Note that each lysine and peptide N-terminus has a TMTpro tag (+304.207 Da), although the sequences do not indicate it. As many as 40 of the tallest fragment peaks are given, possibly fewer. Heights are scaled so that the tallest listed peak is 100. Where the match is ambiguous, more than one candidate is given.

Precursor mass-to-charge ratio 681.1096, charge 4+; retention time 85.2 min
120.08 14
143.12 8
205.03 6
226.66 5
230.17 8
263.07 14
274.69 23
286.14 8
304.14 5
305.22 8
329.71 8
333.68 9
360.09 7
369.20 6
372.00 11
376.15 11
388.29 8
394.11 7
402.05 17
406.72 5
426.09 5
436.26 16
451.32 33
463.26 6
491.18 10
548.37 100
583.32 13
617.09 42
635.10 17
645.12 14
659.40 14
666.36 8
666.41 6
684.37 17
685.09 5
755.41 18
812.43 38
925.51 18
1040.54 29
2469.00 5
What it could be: {"MFTAGIDLM[Oxidation]DMASDILQPK": "50%", "MFTAGIDLMDM[Oxidation]ASDILQPK": "50%"}
The doubt is over which residue is modified.
From protein: Delta(3,5)-Delta(2,4)-dienoyl-CoA isomerase, mitochondrial (ECH1, Q13011) | Species: Homo sapiens | Measured neutral mass: 2720.409 Da
Peak labels (top candidate):
120.08 14 imm(F)
143.12 8 unassigned
205.03 6 unassigned
226.66 5 unassigned
230.17 8 unassigned
263.07 14 internal-M[Oxidation]D
274.69 23 y2^2+
286.14 8 internal-GID
304.14 5 unassigned
305.22 8 intact tag
329.71 8 unassigned
333.68 9 unassigned
360.09 7 unassigned
369.20 6 unassigned
372.00 11 unassigned
376.15 11 internal-DLM[Oxidation]
388.29 8 unassigned
394.11 7 internal-M[Oxidation]DM
402.05 17 unassigned
406.72 5 unassigned
426.09 5 unassigned
436.26 16 b1
451.32 33 y1
463.26 6 unassigned
491.18 10 internal-DLM[Oxidation]D
548.37 100 y2
583.32 13 b2
617.09 42 unassigned
635.10 17 unassigned
645.12 14 unassigned
659.40 14 y3-NH3
666.36 8 b3-H2O
666.41 6 unassigned
684.37 17 b3
685.09 5 unassigned
755.41 18 b4
812.43 38 b5
925.51 18 b6
1040.54 29 b7
2469.00 5 unassigned

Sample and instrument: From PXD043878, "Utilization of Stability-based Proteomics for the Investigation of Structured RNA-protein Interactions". In terms of species, the sample is from Homo sapiens. Sample details: strain: LNCaP; material: nuclear lysate. Protease: trypsin. Instrument and fragmentation method: Orbitrap Exploris 480, HCD.